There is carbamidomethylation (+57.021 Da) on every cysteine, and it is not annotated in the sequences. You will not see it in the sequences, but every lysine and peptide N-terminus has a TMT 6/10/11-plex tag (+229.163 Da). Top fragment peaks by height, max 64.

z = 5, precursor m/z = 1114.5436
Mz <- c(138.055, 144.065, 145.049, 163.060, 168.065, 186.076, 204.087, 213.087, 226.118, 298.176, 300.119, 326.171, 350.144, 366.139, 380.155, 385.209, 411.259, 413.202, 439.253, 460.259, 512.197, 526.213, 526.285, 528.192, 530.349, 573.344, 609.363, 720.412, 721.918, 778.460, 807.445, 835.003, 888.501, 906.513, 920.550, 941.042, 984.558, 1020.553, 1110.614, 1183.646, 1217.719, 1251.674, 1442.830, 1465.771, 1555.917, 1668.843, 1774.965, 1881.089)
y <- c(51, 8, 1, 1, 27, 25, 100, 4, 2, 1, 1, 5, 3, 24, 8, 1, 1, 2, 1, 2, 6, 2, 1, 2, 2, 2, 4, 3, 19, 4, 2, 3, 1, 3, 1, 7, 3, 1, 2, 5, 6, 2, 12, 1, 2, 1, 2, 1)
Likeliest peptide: unidentified
Observed mass: 5567.682 Da

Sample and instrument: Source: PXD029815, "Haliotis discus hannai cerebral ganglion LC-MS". In terms of species, the sample is from Haliotis discus hannai. The sample: run type: fraction series; material: cerebral ganglion; time of day: 00:00 (group D) and 12:00 (group L) mixed in TMT set. Enzyme used for proteolysis: trypsin. Recorded with HCD fragmentation (instrument: LTQ FT).